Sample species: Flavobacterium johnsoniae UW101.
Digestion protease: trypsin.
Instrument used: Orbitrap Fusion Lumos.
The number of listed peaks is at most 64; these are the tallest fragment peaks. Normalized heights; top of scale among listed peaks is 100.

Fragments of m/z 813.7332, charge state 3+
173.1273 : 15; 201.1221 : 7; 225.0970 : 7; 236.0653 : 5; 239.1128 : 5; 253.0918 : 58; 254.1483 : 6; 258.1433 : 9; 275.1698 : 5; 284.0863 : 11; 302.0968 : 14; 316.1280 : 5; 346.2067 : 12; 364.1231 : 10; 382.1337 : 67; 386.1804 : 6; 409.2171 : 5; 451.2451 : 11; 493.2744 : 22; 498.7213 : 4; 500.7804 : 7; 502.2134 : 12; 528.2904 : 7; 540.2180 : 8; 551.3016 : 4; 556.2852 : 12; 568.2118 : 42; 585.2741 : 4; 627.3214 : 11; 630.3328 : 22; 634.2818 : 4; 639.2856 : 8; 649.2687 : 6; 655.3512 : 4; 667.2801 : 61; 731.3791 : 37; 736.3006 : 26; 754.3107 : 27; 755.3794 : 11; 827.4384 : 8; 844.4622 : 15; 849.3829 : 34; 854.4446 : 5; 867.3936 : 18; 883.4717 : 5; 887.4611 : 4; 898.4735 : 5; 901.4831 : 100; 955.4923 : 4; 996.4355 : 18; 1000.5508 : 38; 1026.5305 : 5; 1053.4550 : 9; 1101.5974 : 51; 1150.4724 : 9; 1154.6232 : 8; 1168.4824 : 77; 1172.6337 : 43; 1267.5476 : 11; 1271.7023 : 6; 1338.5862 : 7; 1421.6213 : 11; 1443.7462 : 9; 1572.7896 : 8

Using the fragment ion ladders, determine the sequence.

In neutral form, the 3+ precursor at m/z 813.7332 has a mass of 2438.178 Da.

Reading from the C-terminal end, the y series starts at water plus a proton (19.018):
y2 275.1698: +256.1520 = a gap that fits K + Q (order open)
y3 346.2067: +71.0369 = A
y4 493.2744: +147.0677 = F
y5 630.3328: +137.0584 = H
y6 731.3791: +101.0463 = T
y7 844.4622: +113.0831 = L/I
y8 901.4831: +57.0209 = G
y9 1000.5508: +99.0677 = V
y10 1101.5974: +101.0466 = T
y11 1172.6337: +71.0363 = A
y12 1271.7023: +99.0686 = V
y14 1443.7462: +172.0439 = a gap that fits D + G (order open)
y15 1572.7896: +129.0434 = E
The gap from the last y ion to the whole peptide (MH+) is 866.40, which corresponds to an open gap

b series (read from the N-terminus; start 1.007, a proton):
b2 253.0918: +252.0845 = a gap that fits D + H (order open)
b3 382.1337: +129.0419 = E
b4 568.2118: +186.0781 = W
b5 667.2801: +99.0683 = V
b6 754.3107: +87.0306 = S
b7 867.3936: +113.0829 = L/I
b8 996.4355: +129.0419 = E
b9 1053.4550: +57.0195 = G
b10 1168.4824: +115.0274 = D
b11 1267.5476: +99.0652 = V
b12 1338.5862: +71.0386 = A

Combined: <252.0845>EWVSLEGDVATVGLTHFA<256.1520>. These steps give only the mass of each gap. I and L are not distinguished.

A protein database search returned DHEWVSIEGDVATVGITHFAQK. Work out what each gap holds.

DH weighs 252.086, for the gap of 252.0845.
QK weighs 256.154, for the gap of 256.1520.
The whole peptide comes to 2438.187 Da, against 2438.178 measured.

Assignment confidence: 99%
Ion assignments: int SI-CO at 173.1273, int SI at 201.1221, a2 at 225.0970, int TH at 239.1128, b2 at 253.0918, y2-NH3 at 258.1433, y2 at 275.1698, int EGD-H2O at 284.0863, int EGD at 302.0968, int EW at 316.1280, y3 at 346.2067, b3-H2O at 364.1231, b3 at 382.1337, int THF at 386.1804, int GITH at 409.2171, y8^2 at 451.2451, y4 at 493.2744, b8^2 at 498.7213, y9^2 at 500.7804, a4 at 540.2180, y10^2 at 551.3016, b4 at 568.2118, y5 at 630.3328, b11^2 at 634.2818, a5 at 639.2856, b5-H2O at 649.2687, b5 at 667.2801, y6 at 731.3791, b6-H2O at 736.3006, b6 at 754.3107, y7-NH3 at 827.4384, y7 at 844.4622, b7-H2O at 849.3829, b7 at 867.3936, y8-H2O at 883.4717, y8 at 901.4831, b8 at 996.4355, y9 at 1000.5508, b9 at 1053.4550, y10 at 1101.5974, b10-H2O at 1150.4724, y11-H2O at 1154.6232, b10 at 1168.4824, y11 at 1172.6337, b11 at 1267.5476, y12 at 1271.7023, b12 at 1338.5862, b13-H2O at 1421.6213, y14 at 1443.7462, y15 at 1572.7896